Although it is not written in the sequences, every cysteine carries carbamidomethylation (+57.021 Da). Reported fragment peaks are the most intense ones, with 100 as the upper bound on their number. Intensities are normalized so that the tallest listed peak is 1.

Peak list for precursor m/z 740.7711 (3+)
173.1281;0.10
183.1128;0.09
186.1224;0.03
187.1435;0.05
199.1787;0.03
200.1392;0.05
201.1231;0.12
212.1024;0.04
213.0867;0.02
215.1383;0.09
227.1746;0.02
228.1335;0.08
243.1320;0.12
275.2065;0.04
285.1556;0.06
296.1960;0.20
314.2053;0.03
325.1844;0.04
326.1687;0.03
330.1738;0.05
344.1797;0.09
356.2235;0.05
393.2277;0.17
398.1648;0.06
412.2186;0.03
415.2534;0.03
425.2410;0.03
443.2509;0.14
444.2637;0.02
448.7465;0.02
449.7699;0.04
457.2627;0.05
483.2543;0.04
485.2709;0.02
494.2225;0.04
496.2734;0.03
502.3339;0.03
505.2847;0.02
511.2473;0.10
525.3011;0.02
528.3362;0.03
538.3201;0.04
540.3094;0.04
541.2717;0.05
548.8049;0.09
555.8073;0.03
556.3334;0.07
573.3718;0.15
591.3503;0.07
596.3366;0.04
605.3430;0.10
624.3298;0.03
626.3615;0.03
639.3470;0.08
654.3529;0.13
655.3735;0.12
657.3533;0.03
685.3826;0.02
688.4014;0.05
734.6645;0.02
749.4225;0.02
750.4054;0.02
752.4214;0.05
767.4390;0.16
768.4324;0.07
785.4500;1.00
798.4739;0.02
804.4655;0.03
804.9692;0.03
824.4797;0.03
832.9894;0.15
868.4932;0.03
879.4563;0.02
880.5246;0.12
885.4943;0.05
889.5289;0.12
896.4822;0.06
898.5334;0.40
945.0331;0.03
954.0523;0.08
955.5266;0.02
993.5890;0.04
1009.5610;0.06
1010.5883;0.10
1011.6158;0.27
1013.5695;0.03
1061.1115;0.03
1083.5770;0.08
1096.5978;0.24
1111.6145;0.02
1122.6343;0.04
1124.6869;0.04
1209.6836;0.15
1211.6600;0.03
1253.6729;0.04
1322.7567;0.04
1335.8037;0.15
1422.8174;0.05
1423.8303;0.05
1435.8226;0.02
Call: VTLELGGKSPNIILPDANLKK [99%]
Modified residues: none; Error: +1.1 ppm; Backbone bonds with an ion: 16 of 20
Fragment assignments: 275.2065 = y_2 | 502.3339 = y_4 | 573.3718 = y_5 | 688.4014 = y_6 | 785.4500 = y_7 | 393.2277 = y_7++ | 898.5334 = y_8 | 449.7699 = y_8++ | 1011.6158 = y_9 | 1124.6869 = y_10 | 1335.8037 = y_12 | 1422.8174 = y_13 | 804.4655 = y_15++ | 832.9894 = y_16++ | 889.5289 = y_17++ | 954.0523 = y_18++ | 1010.5883 = y_19++ | 1061.1115 = y_20++ | 201.1231 = b_2 | 314.2053 = b_3 | 443.2509 = b_4 | 556.3334 = b_5 | 798.4739 = b_8 | 885.4943 = b_9 | 1096.5978 = b_11 | 548.8049 = b_11++ | 1209.6836 = b_12 | 605.3430 = b_12++ | 1322.7567 = b_13 | 824.4797 = b_16++ | 767.4390 = y_7-H2O | 768.4324 = y_7-NH3 | 880.5246 = y_8-H2O | 945.0331 = y_18-H2O++ | 183.1128 = b_2-H2O | 296.1960 = b_3-H2O | 425.2410 = b_4-H2O | 538.3201 = b_5-H2O | 596.3366 = b_12-H2O++ | 173.1281 = a_2 | 415.2534 = a_4 | 528.3362 = a_5 | 186.1224 = int. GK | 187.1435 = int. TL-CO | 199.1787 = int. II-CO | 200.1392 = int. NI-CO | 212.1024 = int. PN | 213.0867 = int. PD | 215.1383 = int. TL | 227.1746 = int. II | 228.1335 = int. NI | 243.1320 = int. LE | 325.1844 = int. PNI | 326.1687 = int. LPD | 330.1738 = int. GGKS | 344.1797 = int. TLE | 398.1648 = int. PDAN | 412.2186 = int. SPNI | 457.2627 = int. TLEL | 511.2473 = int. PDANL | 639.3470 = int. PDANLK | 804.9692 = y_15++ iso1 | 1423.8303 = y_13 iso1

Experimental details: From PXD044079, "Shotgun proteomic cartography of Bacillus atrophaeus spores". The sample material stems from Bacillus atrophaeus ATCC 9372. Conditions of this sample: strain: ATCC 9372; material: spores; extract: SDS-PAGE single band, trypsin digest. Peptides were generated by digestion with trypsin. Spectra from Q Exactive HF.